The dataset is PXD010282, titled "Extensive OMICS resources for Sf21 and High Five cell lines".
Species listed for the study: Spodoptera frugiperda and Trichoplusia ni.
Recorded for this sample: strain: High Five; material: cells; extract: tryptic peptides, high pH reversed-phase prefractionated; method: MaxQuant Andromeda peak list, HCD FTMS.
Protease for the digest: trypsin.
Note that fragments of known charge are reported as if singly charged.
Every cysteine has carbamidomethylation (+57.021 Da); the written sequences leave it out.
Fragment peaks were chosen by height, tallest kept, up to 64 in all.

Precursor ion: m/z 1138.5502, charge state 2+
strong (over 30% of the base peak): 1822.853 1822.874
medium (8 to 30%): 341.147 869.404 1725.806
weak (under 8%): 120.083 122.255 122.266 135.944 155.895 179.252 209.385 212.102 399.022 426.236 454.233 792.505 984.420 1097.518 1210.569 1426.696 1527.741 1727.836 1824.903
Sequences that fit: {"IPNEPPTTESLLDTFTSEER": "fairly high"}
Molecular formula: C98H154N24O38
Intensity explained: 71%
Bonds covered: 7 of 19
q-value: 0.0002
From protein: GATOR complex protein NPRL3 (LOC113496034, A0A7E5VRX3)
Position in protein: 709-728
Peak identities:
120.083	immonium F
212.102	int(PN)
341.147	int(PNE)
426.236	a4
454.233	b4
869.404	y7
984.420	y8
1097.518	y9
1426.696	y12
1527.741	y13
1725.806	y15
1822.874	y16